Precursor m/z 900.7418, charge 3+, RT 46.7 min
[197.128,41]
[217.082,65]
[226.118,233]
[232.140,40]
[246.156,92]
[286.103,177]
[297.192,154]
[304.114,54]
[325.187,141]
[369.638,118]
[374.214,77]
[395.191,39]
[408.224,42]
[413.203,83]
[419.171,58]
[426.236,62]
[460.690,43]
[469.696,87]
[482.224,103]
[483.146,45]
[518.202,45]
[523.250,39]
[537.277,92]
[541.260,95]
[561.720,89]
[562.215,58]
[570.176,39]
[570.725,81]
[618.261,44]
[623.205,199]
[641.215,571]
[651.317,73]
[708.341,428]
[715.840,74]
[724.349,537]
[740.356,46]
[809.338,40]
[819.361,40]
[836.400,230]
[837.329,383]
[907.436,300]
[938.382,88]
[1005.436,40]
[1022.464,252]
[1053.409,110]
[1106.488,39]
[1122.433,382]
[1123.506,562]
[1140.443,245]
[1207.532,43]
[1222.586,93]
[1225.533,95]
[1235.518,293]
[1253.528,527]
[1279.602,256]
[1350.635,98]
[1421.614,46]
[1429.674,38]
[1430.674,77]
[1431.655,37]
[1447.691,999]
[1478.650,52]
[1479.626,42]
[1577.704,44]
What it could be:
* HDDDSAPVTDSLPAGVTDAQGNYQAR | almost certain, 99%
Modifications: none
Formula: C111H170N34O45
Monoisotopic mass: 2699.2059 Da
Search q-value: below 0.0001
Protein: Alpha-2-macroglobulin domain protein (Pden_2364, A1B4L0)
Protein positions: 772-797
Organism: Paracoccus denitrificans
Fragment ions: 246.156 = y2, 374.214 = y3, 537.277 = y4, 651.317 = y5, 708.341 = y6, 836.400 = y7, 907.436 = y8, 1022.464 = y9, 1123.506 = y10, 1222.586 = y11, 1279.602 = y12, 1350.635 = y13, 1447.691 = y14, 724.349 = y14++, 483.146 = b4, 570.176 = b5, 641.215 = b6, 369.638 = b7++, 837.329 = b8, 419.171 = b8++, 938.382 = b9, 469.696 = b9++, 1053.409 = b10, 1140.443 = b11, 570.725 = b11++, 1253.528 = b12, 1421.614 = b14, 1478.650 = b15, 1577.704 = b16, 1005.436 = y9-NH3, 1106.488 = y10-NH3, 1429.674 = y14-H2O, 1430.674 = y14-NH3, 715.840 = y14-NH3++, 623.205 = b6-H2O, 460.690 = b9-H2O++, 518.202 = b10-H2O++, 1122.433 = b11-H2O, 561.720 = b11-H2O++, 1235.518 = b12-H2O, 618.261 = b12-H2O++, 809.338 = a8, 1225.533 = a12, 197.128 = internal PV, 217.082 = internal TD, 226.118 = internal PAG, 286.103 = internal TDS-H2O, 304.114 = internal TDS, 325.187 = internal PAGV, 413.203 = internal PVTD, 426.236 = internal PAGVT, 541.260 = internal PAGVTD

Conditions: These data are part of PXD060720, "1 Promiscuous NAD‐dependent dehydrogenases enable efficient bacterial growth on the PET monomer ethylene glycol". The material is from Paracoccus denitrificans SD1. Recorded for this sample: material: cells. Digestion protease: trypsin. Instrument and fragmentation method: Orbitrap Exploris 480, HCD.